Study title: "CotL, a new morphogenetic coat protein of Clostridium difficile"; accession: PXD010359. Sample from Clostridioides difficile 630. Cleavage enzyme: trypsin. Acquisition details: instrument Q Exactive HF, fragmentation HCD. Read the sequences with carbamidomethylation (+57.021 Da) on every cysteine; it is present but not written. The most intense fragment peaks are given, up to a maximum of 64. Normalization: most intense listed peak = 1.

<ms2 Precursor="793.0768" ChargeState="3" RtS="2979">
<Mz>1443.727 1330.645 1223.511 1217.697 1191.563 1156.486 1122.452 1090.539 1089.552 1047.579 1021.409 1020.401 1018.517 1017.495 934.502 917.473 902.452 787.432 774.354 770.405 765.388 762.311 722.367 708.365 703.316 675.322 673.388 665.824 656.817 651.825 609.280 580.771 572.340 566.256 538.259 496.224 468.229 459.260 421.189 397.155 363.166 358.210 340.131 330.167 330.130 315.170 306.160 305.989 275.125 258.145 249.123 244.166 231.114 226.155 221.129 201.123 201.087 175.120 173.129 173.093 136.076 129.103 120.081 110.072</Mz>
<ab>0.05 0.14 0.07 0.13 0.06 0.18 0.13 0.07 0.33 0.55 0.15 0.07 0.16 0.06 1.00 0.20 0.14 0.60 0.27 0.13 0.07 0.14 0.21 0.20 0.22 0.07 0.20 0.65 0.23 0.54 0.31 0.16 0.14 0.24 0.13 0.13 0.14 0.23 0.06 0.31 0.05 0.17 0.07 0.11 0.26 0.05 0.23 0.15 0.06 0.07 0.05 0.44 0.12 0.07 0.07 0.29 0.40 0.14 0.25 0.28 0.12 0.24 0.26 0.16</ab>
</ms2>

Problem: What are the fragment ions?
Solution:
- y2, 244.166
- y3, 358.210
- y4, 459.260
- y5, 572.340
- y6, 673.388
- y7, 787.432
- y8, 934.502
- y9, 1047.579
- y11, 1217.697
- b2, 201.087
- b3, 330.130
- b5, 566.256
- b6, 703.316
- b7, 774.354
- b8, 902.452
- b10^2, 580.771
- b11^2, 609.280
- b12, 1330.645
- b12^2, 665.824
- b13, 1443.727
- b13^2, 722.367
- y1-18, 129.103
- y2-18, 226.155
- y4-18^2, 221.129
- y7-17, 770.405
- y8-17, 917.473
- b12-18^2, 656.817
- a2, 173.093
- a5, 538.259
- a6, 675.322
- int. KE, 258.145
- int. HH, 275.125
- int. FNT, 363.166
- Imm-H, 110.072
- Imm-F, 120.081

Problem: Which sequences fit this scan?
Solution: AEEVHHAKEEGIIFNTLTNPK
Match confidence: 99%
Other possibilities: none

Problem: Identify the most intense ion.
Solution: Identity of m/z 934.502: y8 - the last 8 residues (FNTLTNPK), charge 1+.

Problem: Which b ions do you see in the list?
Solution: b2, b3, b5, b6, b7, b8, b10, b11, b12 and b13.

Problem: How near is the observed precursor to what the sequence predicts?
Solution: A theoretical m/z of 793.0764 puts the error at +0.5 ppm.

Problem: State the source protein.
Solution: Glutamate synthase (aspB1, Q18C58), residues 321 to 341.